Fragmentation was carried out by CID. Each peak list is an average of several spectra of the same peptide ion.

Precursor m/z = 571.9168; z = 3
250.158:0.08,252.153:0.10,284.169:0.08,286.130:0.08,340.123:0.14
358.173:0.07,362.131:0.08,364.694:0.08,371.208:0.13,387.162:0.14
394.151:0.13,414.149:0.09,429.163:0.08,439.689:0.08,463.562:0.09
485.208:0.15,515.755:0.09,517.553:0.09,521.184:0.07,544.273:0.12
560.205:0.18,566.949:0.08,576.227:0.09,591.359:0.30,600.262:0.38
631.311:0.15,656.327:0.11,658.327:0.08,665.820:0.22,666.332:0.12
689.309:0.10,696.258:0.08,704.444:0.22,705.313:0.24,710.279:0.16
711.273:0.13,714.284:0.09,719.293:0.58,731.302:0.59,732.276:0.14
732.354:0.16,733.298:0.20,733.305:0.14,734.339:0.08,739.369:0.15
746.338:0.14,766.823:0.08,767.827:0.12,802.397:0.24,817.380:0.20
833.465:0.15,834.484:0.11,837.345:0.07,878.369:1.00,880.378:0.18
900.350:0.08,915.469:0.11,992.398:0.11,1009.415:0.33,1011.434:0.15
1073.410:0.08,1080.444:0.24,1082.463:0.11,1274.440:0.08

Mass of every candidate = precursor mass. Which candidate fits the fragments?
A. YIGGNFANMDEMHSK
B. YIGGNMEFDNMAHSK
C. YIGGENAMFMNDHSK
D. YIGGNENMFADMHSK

Candidate C. Matching the b and y ions to the spectrum gives 4 for A, 2 for B, 9 for C and 3 for D.

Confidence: 99%
Labelled peaks:
371.208: y3
600.262: y5
731.302: y6
878.369: y7
439.689: y7++
1009.415: y8
1080.444: y9
719.293: y13++
517.553: y14+++
705.313: b7
714.284: y6-NH3
992.398: y8-NH3
710.279: y13-H2O++
766.823: y14-H2O++
732.276: b13-NH3++
340.123: DHS internal